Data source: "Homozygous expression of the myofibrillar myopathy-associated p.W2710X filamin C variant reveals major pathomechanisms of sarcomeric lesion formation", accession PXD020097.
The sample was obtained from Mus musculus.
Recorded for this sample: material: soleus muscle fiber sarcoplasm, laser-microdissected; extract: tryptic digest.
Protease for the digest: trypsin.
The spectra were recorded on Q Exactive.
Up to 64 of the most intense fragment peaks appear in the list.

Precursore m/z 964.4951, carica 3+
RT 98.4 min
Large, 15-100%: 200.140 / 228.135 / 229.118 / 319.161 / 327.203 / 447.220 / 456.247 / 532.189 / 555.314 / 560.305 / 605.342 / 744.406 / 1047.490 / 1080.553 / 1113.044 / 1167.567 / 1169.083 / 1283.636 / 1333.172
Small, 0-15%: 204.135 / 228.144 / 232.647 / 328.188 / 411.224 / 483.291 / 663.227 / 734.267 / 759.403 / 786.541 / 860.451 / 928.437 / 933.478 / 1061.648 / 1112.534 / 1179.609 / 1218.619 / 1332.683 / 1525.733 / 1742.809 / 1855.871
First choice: (+57.02)-GLVEVIIQQLSEDDKGSYTAQLQDGK (0.65)
Matched peaks:
200.140,a2+
204.135,y2+
228.135,b2+
229.118,VE internal
319.161,y3+
327.203,b3+
328.188,VEV internal
447.220,y4+
456.247,b4+
483.291,IIQQ internal
555.314,b5+
560.305,y5+
759.403,y7+
860.451,y8+
1047.490,y19-NH3++
1112.534,y20++
1167.567,y11+
1169.083,y21++
1218.619,y22++
1332.683,y24++